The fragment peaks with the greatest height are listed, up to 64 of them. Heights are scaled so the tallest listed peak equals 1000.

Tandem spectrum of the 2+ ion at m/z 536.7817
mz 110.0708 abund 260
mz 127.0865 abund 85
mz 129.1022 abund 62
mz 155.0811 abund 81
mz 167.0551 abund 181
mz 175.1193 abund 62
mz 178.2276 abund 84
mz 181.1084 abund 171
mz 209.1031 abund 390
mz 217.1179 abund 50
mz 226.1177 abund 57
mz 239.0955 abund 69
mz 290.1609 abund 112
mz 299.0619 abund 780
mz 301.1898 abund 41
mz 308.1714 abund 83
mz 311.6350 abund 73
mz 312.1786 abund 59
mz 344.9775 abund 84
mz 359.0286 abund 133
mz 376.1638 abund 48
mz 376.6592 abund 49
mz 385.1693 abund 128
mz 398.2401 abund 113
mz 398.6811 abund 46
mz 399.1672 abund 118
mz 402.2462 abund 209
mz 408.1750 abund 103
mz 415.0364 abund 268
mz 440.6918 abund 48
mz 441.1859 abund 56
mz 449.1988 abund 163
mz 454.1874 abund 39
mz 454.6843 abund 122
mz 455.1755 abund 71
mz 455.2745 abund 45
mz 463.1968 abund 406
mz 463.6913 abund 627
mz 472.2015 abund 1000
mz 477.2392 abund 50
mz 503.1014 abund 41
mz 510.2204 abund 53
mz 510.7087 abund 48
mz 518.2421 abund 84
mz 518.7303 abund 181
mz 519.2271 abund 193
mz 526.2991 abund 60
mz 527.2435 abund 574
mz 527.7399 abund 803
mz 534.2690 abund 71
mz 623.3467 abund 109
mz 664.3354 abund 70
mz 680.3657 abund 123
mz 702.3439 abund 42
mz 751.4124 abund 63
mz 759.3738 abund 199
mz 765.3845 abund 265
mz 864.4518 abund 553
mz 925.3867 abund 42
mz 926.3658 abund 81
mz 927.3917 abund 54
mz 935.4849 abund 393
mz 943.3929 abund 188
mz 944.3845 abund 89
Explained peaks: y1 (175.1193), y4 (402.2462), y6 (664.3354), y7 (765.3845), y8 (864.4518), y9 (935.4849), b2 (209.1031), b3 (308.1714), b3-H2O (290.1609), a2 (181.1084), imm H (110.0708)
Top candidate: HAVTFDGVAR (99%)
Intensity explained: 23%
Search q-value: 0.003
Stretches of unproven order: F5-D6, G7-A9

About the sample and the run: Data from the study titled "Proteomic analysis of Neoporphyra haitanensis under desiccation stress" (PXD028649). Sample origin: Pyropia haitanensis. Experimental condition: material: thalli; treatment: hydrated (control). The sample was digested using trypsin. The mass spectrometer used was Orbitrap Fusion Lumos, with HCD as the fragmentation method.